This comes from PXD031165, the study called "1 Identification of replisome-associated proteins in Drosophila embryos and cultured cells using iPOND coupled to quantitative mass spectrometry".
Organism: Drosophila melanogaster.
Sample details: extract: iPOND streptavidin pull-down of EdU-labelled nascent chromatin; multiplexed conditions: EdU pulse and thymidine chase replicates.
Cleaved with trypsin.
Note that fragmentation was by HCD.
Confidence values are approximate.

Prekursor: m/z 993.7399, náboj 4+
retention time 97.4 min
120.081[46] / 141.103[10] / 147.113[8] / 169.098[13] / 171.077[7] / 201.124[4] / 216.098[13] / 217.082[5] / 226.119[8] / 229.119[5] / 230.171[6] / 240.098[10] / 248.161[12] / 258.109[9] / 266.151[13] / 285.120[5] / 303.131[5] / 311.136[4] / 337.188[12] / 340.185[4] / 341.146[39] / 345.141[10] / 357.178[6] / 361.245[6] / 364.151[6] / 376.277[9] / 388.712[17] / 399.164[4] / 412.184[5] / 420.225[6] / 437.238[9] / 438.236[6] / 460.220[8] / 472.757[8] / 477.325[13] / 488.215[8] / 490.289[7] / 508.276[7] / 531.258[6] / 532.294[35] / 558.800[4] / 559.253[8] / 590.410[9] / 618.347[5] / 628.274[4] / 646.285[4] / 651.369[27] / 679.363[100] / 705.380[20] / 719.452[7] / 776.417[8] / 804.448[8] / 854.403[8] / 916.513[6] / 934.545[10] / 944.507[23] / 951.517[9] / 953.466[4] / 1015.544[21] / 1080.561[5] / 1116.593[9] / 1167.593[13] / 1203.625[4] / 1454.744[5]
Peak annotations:
y1 +K[TMT6plex]	376.277
y2 +T	477.325
y3 +L	590.410
y4 +E	719.452
y6 +SQ	934.545
y15++	951.517
b3 +STN	303.131
b2-H2O	171.077
b3-H2O	285.120
imm F	120.081
cleaved tag	230.171
Top candidate: STNFPPAATSGGSGAVEQAPAGDFASSLSEFVSQELTK[TMT6plex] [about even]
Precursor neutral mass: 3970.930 Da